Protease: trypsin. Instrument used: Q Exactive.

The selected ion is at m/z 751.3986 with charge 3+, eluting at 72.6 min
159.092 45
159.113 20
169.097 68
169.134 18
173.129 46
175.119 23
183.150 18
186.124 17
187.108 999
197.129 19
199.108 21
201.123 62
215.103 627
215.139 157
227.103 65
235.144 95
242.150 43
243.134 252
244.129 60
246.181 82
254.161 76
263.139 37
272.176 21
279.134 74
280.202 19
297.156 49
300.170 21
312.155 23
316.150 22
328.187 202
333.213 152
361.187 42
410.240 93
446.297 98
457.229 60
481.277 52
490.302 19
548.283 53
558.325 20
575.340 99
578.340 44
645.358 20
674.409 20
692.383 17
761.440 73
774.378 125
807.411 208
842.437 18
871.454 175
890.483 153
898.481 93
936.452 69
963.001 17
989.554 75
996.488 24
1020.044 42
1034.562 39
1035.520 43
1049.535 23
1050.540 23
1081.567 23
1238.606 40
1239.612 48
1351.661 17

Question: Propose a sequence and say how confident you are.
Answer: N[Deamidated]VLEPRPVQNDVESVELSVK - firm, 98%

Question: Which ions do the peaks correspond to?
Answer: 246.181 [y2]; 333.213 [y3]; 446.297 [y4]; 575.340 [y5]; 674.409 [y6]; 761.440 [y7]; 890.483 [y8]; 989.554 [y9]; 898.481 [y16++]; 963.001 [y17++]; 215.103 [b2]; 328.187 [b3]; 457.229 [b4]; 1034.562 [b9]; 215.139 [y4-NH3++]; 187.108 [a2]; 169.134 [PV-CO internal]; 173.129 [LS-CO internal]; 197.129 [PV internal]; 199.108 [EP-CO internal]; 201.123 [LS internal]; 227.103 [EP internal]; 243.134 [LE internal]; 254.161 [PR internal]; 316.150 [VES internal]; 578.340 [PRPVQ internal]; 692.383 [PRPVQN internal]